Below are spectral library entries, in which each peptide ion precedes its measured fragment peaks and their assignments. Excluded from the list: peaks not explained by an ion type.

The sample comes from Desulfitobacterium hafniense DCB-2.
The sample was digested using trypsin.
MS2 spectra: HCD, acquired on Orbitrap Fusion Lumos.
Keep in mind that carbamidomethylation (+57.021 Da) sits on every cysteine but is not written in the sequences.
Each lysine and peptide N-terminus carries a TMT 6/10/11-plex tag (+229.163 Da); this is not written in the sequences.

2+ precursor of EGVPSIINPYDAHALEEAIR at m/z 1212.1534
416.2377 999 b2
487.3119 889 a3
515.3071 649 b3
1010.5519 585 y9 13C
1009.5487 467 y9
359.2158 336 b1
230.1719 294 whole tag
699.3928 197 b5
331.2206 165 a1
175.1202 149 y1
359.2429 139 y3
812.4782 125 b6
488.2861 114 y4
784.4822 114 a6
388.2425 106 a2
185.0934 105 int PS
298.1784 103 int PSI
1384.6931 102 y12
209.1048 99 int AH
1040.6069 96 b8 13C
1039.6055 92 b8
280.1425 88 int AHA
376.1533 87 int PYD
110.0721 87 imm(H)
280.1676 76 int PSI-H2O
167.0827 72 int PS-H2O
671.3980 69 a5
926.5647 66 b7 13C
655.2880 63 int PYDAHA
925.5620 60 b7
938.5114 59 y8
801.4522 57 y7
730.4139 54 y6
681.3826 53 b5-H2O
584.2504 51 int PYDAH
1498.7346 50 y13
617.3298 42 y5
1367.6776 35 y12-NH3
612.3600 33 b4
1107.5516 32 y10-NH3
324.1324 32 int DAH
181.1098 31 int AH-CO
525.3074 31 int PSIIN
Posterior probability: 0.99

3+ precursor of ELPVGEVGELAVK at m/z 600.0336
854.4897 999 b6
472.3017 942 b2
475.3488 675 y2
546.3867 659 y3
376.2795 602 y1
359.2166 474 b1
668.4243 424 b4
725.4462 374 b5
187.0730 266 int GE
230.1723 233 whole tag
659.4716 197 y4
1139.6243 194 b9
444.3066 168 a2
845.5371 152 y6
826.4948 138 a6
1010.5808 119 b8
569.3553 118 b3
953.5591 114 b7
102.0559 103 imm(E)
331.2213 87 a1
286.1425 85 int VGE
640.4293 83 a4
788.5117 60 y5
300.1583 52 int GEL
157.0986 42 int VG
1111.6294 42 a9
159.0779 35 int GE-CO
383.1961 29 int PVGE
185.1301 28 int LA
197.1303 26 int PV
157.1350 24 int LA-CO
925.5634 23 a7
254.1522 22 int PVG
Posterior probability: 0.99

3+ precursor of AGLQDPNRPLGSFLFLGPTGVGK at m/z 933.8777
714.4027 999 b5
230.1714 471 whole tag
844.5139 433 y7
1043.6094 352 y18^2
433.3000 328 y2
589.3909 240 y4
922.0123 220 b15^2
787.4917 209 y6
599.3749 170 b4
791.9350 166 b13^2
848.4775 152 b14^2
1064.5740 142 b8-NH3
957.5988 132 y8
120.0815 124 imm(F)
301.2088 112 b1
358.2307 107 b2
471.3157 104 b3
1104.6664 102 y9
376.2789 101 y1
532.3694 101 y3
273.2139 92 a1
690.4382 89 y5
368.2063 80 int PNR
443.3212 79 a3
978.5572 62 b16^2
571.3794 54 y4-H2O
1081.5989 54 b8
1134.6283 52 b20^2
256.1302 51 int GPT
615.3536 50 int PLGSFL
1007.5679 49 b17^2 13C
925.4995 41 b7
238.1202 39 int GPT-H2O
355.2000 39 int PLGS
1007.0697 36 b17^2
Posterior probability: 0.99

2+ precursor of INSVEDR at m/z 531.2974
175.1207 999 y1
290.1489 572 y2
544.3352 569 b3
230.1725 544 whole tag
772.4481 337 b5
887.4756 320 b6
643.4044 293 b4
719.3389 279 y6
457.3022 222 b2
343.2580 204 b1
315.2628 190 a1
615.4093 187 a4
158.0940 171 y1-NH3
273.1221 149 y2-NH3
516.3399 141 a3
702.3124 97 y6-NH3
605.2952 89 y5
744.4531 89 a5
526.3245 82 b3-H2O
522.2935 75 prec-H2O^2
522.7866 66 prec-NH3^2
625.3940 52 b4-H2O
402.1661 52 y3-NH3
112.0881 49 imm(R-NH3)
202.0843 46 int NS
301.1538 43 int NSV
419.1930 41 y3
518.2624 40 y4
283.1430 33 int NSV-H2O
102.0560 30 imm(E)
429.3069 27 a2
227.0686 25 int ED-H2O
157.1100 23 y1-H2O
159.1144 22 int SV-CO
430.1979 20 int NSVE
245.0794 19 int ED
501.2355 18 y4-NH3
187.1096 18 int SV
870.4490 17 b6-NH3
Posterior probability: 0.99